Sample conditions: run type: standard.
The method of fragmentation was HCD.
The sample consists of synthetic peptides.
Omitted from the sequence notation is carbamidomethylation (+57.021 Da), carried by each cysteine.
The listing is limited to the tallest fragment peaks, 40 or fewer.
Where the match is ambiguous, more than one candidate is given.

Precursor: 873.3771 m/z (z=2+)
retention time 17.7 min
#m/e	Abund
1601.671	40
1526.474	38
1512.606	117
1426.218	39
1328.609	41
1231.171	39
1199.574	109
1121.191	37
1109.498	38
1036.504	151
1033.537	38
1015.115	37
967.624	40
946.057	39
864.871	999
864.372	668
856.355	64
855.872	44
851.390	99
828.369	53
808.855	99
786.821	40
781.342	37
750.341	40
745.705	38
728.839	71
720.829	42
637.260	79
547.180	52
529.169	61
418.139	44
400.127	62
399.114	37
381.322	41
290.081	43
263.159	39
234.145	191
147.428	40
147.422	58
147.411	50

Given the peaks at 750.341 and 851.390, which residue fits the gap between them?
The separation is 101.049, consistent with threonine (T) at residue mass 101.048.

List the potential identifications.
#1 ECQEYGKTLCQDSK - secure

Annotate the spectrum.
864.871 p-NH3^2; 864.372 p-H2O^2; 234.145 y2; 1036.504 y9; 1512.606 b12; 1199.574 y10; 851.390 y7; 808.855 y13^2; 637.260 y5; 728.839 y12^2; 400.127 b3-H2O; 529.169 b4-H2O; 547.180 b4; 418.139 b3; 290.081 b2; 1328.609 y11; 750.341 y6; 1109.498 b9

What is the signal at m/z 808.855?
The signal at m/z 808.855 is annotated y13^2: the last 13 residues (CQEYGKTLCQDSK), charge 2+.

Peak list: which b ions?
b2, b3, b4, b9 and b12.

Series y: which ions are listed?
y2, y5, y6, y7, y9, y10, y11, y12 and y13.